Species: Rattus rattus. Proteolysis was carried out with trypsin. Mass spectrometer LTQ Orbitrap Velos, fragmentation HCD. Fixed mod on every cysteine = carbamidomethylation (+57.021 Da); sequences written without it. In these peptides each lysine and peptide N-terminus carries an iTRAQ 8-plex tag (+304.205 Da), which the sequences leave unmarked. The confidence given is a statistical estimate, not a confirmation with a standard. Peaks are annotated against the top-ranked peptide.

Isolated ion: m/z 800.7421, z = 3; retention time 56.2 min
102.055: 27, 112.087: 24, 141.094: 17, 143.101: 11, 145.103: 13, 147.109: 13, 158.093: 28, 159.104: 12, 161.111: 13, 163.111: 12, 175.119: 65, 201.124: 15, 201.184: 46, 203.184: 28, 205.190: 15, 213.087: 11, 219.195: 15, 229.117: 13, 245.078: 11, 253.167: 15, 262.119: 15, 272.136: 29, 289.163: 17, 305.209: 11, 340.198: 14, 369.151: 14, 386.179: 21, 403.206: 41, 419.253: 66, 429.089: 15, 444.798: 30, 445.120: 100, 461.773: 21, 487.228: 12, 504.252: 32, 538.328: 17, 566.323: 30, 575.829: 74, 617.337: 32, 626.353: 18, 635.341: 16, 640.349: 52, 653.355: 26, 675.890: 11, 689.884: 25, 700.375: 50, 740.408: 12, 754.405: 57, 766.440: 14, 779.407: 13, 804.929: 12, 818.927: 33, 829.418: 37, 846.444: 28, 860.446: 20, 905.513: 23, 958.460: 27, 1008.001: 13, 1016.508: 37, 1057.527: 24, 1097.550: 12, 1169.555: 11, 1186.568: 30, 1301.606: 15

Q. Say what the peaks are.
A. E immonium = 102.055; R-NH3 immonium = 112.087; y1-NH3+ = 158.093; y1+ = 175.119; internal SL = 201.124; internal ID = 229.117; internal DE = 245.078; y2-NH3+ = 272.136; y2+ = 289.163; tag ion = 305.209; y3-NH3+ = 386.179; y3+ = 403.206; b1+ = 419.253; b5++ = 461.773; y4-NH3+ = 487.228; y4+ = 504.252; a2+ = 538.328; b2+ = 566.323; b7++ = 575.829; y5+ = 617.337; b3-H2O+ = 635.341; b8++ = 640.349; b3+ = 653.355; b9++ = 689.884; y6-CH4SO+ = 700.375; b10++ = 754.405; b4+ = 766.440; p-CH4SO+++ = 779.407; b11++ = 818.927; y7-CH4SO+ = 829.418; b5-NH3+ = 905.513; y8-CH4SO+ = 958.460; y9-CH4SO+ = 1057.527; y10-CH4SO+ = 1186.568; y11-CH4SO+ = 1301.606

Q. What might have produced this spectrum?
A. NFSLRIDEVEEM(ox)LTNNR - 0.99

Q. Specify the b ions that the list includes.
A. b1, b2, b3, b4, b5, b7, b8, b9, b10 and b11.

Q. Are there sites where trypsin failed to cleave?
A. The number of missed sites is 1: after R5.

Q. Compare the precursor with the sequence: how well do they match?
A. The error is -0.5 ppm relative to the theoretical m/z of 800.7425.